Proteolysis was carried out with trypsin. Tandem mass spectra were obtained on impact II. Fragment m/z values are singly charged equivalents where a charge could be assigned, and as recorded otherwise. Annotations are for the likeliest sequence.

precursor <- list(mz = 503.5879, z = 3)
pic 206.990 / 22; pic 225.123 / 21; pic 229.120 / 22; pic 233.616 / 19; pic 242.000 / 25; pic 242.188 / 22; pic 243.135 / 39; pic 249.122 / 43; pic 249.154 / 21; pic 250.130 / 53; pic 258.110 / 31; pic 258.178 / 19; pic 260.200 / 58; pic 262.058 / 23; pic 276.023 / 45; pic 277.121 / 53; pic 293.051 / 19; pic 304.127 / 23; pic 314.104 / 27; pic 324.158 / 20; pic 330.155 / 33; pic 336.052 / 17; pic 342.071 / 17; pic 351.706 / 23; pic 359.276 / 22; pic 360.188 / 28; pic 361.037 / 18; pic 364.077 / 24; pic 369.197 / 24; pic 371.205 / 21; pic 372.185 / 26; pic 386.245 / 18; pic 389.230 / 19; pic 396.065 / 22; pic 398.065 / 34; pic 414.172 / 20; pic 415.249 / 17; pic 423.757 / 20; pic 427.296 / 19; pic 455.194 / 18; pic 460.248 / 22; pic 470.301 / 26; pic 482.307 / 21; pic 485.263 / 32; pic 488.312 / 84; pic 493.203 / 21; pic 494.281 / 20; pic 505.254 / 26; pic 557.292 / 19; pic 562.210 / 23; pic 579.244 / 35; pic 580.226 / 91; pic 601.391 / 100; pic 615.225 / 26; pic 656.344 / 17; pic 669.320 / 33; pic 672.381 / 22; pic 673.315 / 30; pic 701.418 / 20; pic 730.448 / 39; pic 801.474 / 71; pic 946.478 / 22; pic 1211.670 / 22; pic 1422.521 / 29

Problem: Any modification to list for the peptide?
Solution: No, there is none to report.

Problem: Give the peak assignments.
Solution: y2 260.200; y4 488.312; y5 601.391; y6 730.448; y7 801.474; b2 277.121; b4 493.203; b5 580.226; y2-H2O 242.188; y4-H2O 470.301; y10-H2O^2+ 557.292; b5-H2O 562.210; a2 249.122

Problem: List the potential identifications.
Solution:
1. FETDSQAEIEVIK [99%]